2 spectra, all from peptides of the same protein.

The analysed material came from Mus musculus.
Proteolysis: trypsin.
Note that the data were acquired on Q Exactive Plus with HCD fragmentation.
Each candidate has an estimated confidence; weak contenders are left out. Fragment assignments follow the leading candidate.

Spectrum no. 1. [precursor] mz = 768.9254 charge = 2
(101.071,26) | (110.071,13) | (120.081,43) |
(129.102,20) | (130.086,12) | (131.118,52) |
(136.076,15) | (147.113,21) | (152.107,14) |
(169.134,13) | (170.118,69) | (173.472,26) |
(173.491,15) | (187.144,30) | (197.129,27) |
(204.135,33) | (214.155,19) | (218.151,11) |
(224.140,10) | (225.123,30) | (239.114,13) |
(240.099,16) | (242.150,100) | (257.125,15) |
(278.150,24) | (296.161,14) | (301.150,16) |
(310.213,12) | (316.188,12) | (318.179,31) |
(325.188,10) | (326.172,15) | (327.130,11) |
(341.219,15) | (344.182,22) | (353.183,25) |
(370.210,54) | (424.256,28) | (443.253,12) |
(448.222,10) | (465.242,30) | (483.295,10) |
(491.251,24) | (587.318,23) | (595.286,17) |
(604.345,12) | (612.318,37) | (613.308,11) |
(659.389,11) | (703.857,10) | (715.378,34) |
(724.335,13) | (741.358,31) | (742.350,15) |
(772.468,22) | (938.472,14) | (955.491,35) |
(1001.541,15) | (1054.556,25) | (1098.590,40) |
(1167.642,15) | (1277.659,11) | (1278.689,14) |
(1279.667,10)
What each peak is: 242.15 = b2 | 370.21 = b3 | 120.08 = imm(F) | 612.32 = y5 | 955.49 = y7 | 204.14 = y2 | 741.36 = y6 | 318.18 = y3 | 225.12 = b2-NH3 | 465.24 = y4 | 101.07 = imm(Q) | 1054.56 = y8 | 353.18 = b3-NH3 | 491.25 = int(K[hydroxyisobutyryl]EF) | 344.18 = int(K[hydroxyisobutyryl]E) | 147.11 = y1 | 129.10 = y1-H2O | 214.16 = a2 | 595.29 = y5-NH3 | 301.15 = y3-NH3 | 341.22 = int(QLV) | 257.13 = int(QQ) | 1167.64 = y9 | 326.17 = int(K[hydroxyisobutyryl]E-H2O) | 938.47 = y7-NH3 | 724.34 = y6-NH3 | 130.09 = y1-NH3 | 316.19 = int(K[hydroxyisobutyryl]E-CO) | 443.25 = int(VK[hydroxyisobutyryl]E) | 448.22 = y4-NH3 | 483.30 = b4 | 224.14 = b2-H2O
Plausible peptides:
#1 IQQLVK[hydroxyisobutyryl]EFFNGK [90%]

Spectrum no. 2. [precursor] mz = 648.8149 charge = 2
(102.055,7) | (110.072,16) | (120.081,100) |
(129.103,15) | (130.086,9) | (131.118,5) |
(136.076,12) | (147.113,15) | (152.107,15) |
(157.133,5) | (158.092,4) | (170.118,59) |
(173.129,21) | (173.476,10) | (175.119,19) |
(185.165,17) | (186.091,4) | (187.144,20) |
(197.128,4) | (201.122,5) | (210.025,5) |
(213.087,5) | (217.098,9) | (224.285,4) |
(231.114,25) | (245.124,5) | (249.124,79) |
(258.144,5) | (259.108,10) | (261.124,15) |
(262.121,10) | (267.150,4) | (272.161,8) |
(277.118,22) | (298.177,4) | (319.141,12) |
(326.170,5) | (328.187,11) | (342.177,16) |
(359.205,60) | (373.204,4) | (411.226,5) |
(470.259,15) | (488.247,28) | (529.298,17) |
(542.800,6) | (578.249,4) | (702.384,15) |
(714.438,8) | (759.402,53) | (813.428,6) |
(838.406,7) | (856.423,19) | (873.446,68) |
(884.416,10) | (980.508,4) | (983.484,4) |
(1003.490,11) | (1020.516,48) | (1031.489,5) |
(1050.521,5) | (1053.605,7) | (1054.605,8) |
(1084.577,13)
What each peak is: 120.08 = imm(F) | 249.12 = a2 | 873.45 = y7 | 359.21 = y3 | 759.40 = y6 | 1020.52 = y8 | 488.25 = y4 | 277.12 = b2 | 856.42 = y7-NH3 | 175.12 = y1 | 342.18 = y3-NH3 | 702.38 = y5 | 319.14 = int(FNG) | 1003.49 = y8-NH3 | 259.11 = b2-H2O | 262.12 = int(FN) | 272.16 = int(GK[hydroxyisobutyryl]) | 102.06 = a1 | 245.12 = y2-NH3 | 158.09 = y1-NH3
Plausible peptides:
#1 EFFNGK[hydroxyisobutyryl]EPSR [90%]

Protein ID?
Endoplasmic reticulum chaperone BiP (Hspa5, P20029).

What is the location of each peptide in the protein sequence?
IQQLVKEFFNGK (372-383), EFFNGKEPSR (378-387).

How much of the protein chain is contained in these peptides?
Out of 655 residues, 16; that is 2%.